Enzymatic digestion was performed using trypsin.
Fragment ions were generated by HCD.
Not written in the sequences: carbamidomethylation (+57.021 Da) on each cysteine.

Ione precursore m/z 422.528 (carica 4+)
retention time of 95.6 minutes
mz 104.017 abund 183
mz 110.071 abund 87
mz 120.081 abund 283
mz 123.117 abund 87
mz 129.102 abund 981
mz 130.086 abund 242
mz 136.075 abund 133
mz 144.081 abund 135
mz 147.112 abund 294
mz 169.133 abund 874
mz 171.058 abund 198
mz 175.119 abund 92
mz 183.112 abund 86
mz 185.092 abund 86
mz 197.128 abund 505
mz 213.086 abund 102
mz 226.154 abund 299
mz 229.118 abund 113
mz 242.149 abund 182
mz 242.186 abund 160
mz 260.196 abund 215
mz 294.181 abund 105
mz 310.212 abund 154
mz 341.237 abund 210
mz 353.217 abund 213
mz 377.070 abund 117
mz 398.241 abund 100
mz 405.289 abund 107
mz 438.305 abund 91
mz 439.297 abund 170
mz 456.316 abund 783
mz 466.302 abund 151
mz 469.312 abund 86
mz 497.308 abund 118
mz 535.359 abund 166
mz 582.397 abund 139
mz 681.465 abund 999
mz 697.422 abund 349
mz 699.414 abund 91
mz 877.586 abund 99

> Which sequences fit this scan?
IKLQVLDPVPKPVIK (99%)

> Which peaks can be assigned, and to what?
y1-H2O = 129.102, y1-NH3 = 130.086, y1 = 147.112, b3-H2O++ = 169.133, int(DP-CO) = 185.092, int(PV) = 197.128, int(DP) = 213.086, int(PK) = 226.154, int(LD) = 229.118, int(LQ) = 242.149, b2 = 242.186, y2 = 260.196, int(PVP) = 294.181, int(PVI) = 310.212, y6++ = 341.237, y4-H2O = 438.305, y8++ = 439.297, y4 = 456.316, b4-NH3 = 466.302, int(KLQV) = 469.312, int(PKPVI) = 535.359, b5 = 582.397, y6 = 681.465, y8 = 877.586

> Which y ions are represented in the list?
y1, y2, y4, y6 and y8.

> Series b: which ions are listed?
b2 and b5.